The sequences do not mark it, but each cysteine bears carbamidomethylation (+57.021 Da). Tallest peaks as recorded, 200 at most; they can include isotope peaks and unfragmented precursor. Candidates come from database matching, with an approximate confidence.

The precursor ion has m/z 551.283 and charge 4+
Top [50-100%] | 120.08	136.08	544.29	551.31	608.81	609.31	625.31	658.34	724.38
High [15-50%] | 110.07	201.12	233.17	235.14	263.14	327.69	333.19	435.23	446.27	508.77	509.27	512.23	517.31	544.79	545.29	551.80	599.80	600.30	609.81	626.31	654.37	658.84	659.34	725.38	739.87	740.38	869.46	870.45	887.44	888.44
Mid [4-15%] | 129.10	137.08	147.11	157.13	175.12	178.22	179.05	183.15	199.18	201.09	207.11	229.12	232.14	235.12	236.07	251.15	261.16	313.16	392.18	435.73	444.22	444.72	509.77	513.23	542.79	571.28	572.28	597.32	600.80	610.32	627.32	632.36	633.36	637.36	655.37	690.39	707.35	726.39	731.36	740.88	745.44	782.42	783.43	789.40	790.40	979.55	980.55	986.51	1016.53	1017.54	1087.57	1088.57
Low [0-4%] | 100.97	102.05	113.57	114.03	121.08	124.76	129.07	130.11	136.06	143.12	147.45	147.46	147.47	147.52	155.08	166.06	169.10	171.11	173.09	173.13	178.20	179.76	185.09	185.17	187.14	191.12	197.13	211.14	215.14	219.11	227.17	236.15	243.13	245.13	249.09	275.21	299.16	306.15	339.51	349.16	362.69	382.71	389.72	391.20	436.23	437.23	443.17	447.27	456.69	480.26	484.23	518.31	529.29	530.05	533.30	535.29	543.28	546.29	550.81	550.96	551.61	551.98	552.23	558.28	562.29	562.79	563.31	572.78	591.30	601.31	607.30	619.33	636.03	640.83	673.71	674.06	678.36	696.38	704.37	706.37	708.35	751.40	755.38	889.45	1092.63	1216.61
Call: PHNYLVYVEAFSQHAITGR - secure
Modifications: none
Theoretical neutral mass: 2201.1018 Da
Stretches of unproven order: P1-H2
Identified fragments:
608.81 y11 2+
136.08 Y immonium
544.29 y10 2+
724.38 b6
609.31 y11 2+ iso1
658.34 y12 2+
120.08 F immonium
625.31 b5
544.79 y10 2+ iso1
887.44 b7
508.77 y9 2+
235.14 int VY-CO
739.87 y13 2+
658.84 y12 2+ iso1
740.38 y13 2+ iso1
512.23 b4
599.80 y11-H2O 2+
600.30 y11-H2O 2+ iso1
725.38 b6 iso1
509.27 y9 2+ iso1
869.46 y8
517.31 y5
654.37 y6
626.31 b5 iso1
435.23 y8 2+
888.44 b7 iso1
333.19 y3
609.81 y11 2+ iso2
263.14 int VY
545.29 y10 2+ iso2
110.07 H immonium
659.34 y12 2+ iso2
446.27 y4
327.69 y6 2+
201.12 int VE-CO
782.42 y7
229.12 int VE
740.88 y13 2+ iso2
597.32 a5
1016.53 y9
313.16 b5 2+
435.73 y8 2+ iso1
235.12 b2
655.37 y6 iso1
513.23 b4 iso1
509.77 y9 2+ iso2
789.40 y14 2+
201.09 int EA
726.39 b6 iso2
707.35 b6-NH3
137.08 Y immonium iso1
627.32 b5 iso2
175.12 y1
600.80 y11-H2O 2+ iso2
731.36 y13-NH3 2+
232.14 y2
1088.57 y10 iso1
610.32 y11 2+ iso3
1087.57 y10
986.51 b8
392.18 int YVE
444.22 b7 2+
444.72 b7 2+ iso1
1017.54 y9 iso1
783.43 y7 iso1
349.16 b3
447.27 y4 iso1
121.08 F immonium iso1
362.69 b6 2+
1216.61 y11
518.31 y5 iso1
187.14 int IT-CO
607.30 b5-H2O
306.15 int AFS
173.09 int EA-CO
236.15 int VY-CO iso1
708.35 b6-NH3 iso1
889.45 b7 iso2
706.37 b6-H2O
484.23 a4
558.28 b9 2+
696.38 a6
391.20 int NYL
436.23 y8 2+ iso2
191.12 int AF-CO
382.71 y7-H2O 2+
601.31 y11-H2O 2+ iso3
102.05 E immonium
219.11 int AF
197.13 int IT-H2O
215.14 int IT
339.51 y9 3+

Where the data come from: Experimental condition: run type: standard; material: synthetic tryptic peptide pool. Acquisition: HCD on Orbitrap Fusion ETD. Source: synthetic peptides.